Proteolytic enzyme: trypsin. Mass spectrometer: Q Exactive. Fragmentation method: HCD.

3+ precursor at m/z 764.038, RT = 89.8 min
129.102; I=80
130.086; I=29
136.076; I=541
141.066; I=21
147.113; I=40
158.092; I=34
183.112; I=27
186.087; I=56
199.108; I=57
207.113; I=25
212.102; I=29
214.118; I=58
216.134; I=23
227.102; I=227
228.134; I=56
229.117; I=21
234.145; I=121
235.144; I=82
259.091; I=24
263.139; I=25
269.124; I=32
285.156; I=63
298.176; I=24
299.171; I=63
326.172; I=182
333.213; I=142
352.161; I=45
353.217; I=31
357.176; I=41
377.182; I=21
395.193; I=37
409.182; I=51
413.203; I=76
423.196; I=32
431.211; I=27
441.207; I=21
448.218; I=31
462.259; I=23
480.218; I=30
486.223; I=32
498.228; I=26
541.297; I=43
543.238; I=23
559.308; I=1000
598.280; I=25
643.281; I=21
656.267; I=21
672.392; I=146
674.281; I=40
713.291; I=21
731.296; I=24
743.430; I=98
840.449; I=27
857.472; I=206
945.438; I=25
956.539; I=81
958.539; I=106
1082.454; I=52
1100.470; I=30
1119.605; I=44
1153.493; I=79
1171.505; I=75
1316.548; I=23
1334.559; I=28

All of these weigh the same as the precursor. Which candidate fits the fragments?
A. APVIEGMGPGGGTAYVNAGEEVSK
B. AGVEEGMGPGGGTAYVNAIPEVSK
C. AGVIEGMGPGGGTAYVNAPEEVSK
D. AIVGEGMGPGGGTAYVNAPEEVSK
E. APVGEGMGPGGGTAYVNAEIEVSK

Choice B, AGVEEGMGPGGGTAYVNAIPEVSK. For the b and y ions, the match counts are 4 for A, 19 for B, 5 for C, 4 for D and 4 for E.

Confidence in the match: secure
Peak assignments: y1-H2O = 129.102 | y1-NH3 = 130.086 | Y immonium = 136.076 | y1 = 147.113 | internal NA-CO = 158.092 | internal NA = 186.087 | internal PE-CO = 199.108 | internal GPG = 212.102 | internal VN = 214.118 | y2-H2O = 216.134 | internal PE = 227.102 | b3 = 228.134 | internal VE = 229.117 | y2 = 234.145 | internal YV-CO = 235.144 | internal EE = 259.091 | internal YV = 263.139 | internal GPGG = 269.124 | internal VNA = 285.156 | internal NAI = 299.171 | internal PEV = 326.172 | y3 = 333.213 | b4 = 357.176 | internal YVN = 377.182 | internal PEVS = 413.203 | internal PGGGTA = 441.207 | internal AYVN = 448.218 | y4 = 462.259 | b5 = 486.223 | y5-H2O = 541.297 | b6 = 543.238 | y5 = 559.308 | b7-H2O = 656.267 | y6 = 672.392 | b7 = 674.281 | b8-H2O = 713.291 | b8 = 731.296 | y7 = 743.430 | y8-NH3 = 840.449 | y8 = 857.472 | y9 = 956.539 | b13-H2O = 1082.454 | b13 = 1100.470 | y10 = 1119.605 | b14-H2O = 1153.493 | b14 = 1171.505 | b15-H2O = 1316.548 | b15 = 1334.559